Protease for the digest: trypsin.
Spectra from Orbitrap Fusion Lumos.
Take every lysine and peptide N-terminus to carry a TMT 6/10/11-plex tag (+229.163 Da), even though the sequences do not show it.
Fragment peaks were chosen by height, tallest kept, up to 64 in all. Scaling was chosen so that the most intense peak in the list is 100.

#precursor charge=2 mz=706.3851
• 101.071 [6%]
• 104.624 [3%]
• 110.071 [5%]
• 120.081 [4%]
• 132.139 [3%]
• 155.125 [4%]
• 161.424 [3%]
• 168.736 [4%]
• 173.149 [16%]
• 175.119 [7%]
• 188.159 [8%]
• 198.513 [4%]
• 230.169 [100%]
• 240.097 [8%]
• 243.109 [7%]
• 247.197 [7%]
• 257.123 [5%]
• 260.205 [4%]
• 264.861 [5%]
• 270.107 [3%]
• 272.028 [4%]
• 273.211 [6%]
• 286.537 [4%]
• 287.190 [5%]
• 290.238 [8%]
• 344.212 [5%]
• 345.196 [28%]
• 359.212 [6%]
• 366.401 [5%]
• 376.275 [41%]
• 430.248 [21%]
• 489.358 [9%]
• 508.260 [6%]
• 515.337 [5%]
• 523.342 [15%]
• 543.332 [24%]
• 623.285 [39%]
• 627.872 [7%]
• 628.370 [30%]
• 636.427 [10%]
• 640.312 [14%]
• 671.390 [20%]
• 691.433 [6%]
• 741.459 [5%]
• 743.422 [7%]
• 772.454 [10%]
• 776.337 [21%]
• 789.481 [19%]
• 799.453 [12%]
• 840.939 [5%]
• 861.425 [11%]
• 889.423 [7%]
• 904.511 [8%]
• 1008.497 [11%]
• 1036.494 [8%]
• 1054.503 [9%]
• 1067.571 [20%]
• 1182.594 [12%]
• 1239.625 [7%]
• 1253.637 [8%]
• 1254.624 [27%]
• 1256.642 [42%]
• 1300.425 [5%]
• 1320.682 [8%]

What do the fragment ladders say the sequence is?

The precursor at m/z 706.3851 with charge 2+ has a neutral mass of 1410.756 Da.

Here is the y series, read from the C-terminus and starting from water plus a proton (19.018):
y1 376.275: +357.257 = K(+229.16)
y2 523.342: +147.067 = F
y3 636.427: +113.085 = L/I
y4 789.481: +153.054 = H(+15.99)
y5 904.511: +115.030 = D
y6 1067.571: +163.060 = Y
Spacing between the final y ion and MH+: 344.19 = D with the terminal +229.16

Series: b; read from: N-terminus; start: a proton (1.007):
b1 345.196: +344.189 = D with the terminal +229.16
b2 508.260: +163.064 = Y
b3 623.285: +115.025 = D
b4 776.337: +153.052 = H(+15.99)
b5 889.423: +113.086 = L/I
b6 1036.494: +147.071 = F
From the final b ion to the whole peptide (MH+ minus water): 357.26 = K(+229.16)

So the match is DYDH(+15.99)LFK, and its mass works out to 1410.755 Da. These steps cannot tell L from I.

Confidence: probable
Fragment annotation: y1 376.275; y2 523.342; y3 636.427; y4 789.481; y5 904.511; y6 1067.571; b1 345.196; b2 508.260; b3 623.285; b4 776.337; b5 889.423; b6 1036.494; y4-NH3 772.454; a5 861.425; a6 1008.497; immonium H 110.071; immonium F 120.081; tag ion 230.169